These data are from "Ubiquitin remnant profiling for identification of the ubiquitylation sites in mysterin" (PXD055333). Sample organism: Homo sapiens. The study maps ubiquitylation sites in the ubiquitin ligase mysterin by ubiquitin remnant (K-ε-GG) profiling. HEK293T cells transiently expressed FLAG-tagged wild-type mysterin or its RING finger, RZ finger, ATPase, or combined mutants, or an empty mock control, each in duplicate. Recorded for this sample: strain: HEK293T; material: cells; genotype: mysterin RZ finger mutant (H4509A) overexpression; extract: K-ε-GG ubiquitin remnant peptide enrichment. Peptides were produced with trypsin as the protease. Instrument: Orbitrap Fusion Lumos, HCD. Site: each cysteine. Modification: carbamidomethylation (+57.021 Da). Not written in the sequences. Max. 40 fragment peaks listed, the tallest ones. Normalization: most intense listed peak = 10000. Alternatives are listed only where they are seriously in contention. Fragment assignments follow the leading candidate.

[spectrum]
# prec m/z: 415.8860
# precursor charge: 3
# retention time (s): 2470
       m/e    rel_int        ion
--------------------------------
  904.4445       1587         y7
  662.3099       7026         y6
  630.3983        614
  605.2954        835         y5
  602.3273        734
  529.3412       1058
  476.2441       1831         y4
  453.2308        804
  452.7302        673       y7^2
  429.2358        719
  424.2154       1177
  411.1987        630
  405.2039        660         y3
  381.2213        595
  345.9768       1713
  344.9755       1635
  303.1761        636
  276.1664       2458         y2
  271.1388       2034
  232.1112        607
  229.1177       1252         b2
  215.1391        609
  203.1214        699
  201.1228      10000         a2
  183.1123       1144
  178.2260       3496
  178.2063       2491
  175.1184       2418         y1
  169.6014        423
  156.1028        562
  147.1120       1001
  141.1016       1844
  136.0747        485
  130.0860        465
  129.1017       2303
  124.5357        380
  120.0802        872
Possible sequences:
1. DIIK[GG]GEAETR: very high, 99%
Mass error: +0.1 ppm
Organism: Homo sapiens
Neutral mass: 1244.636 Da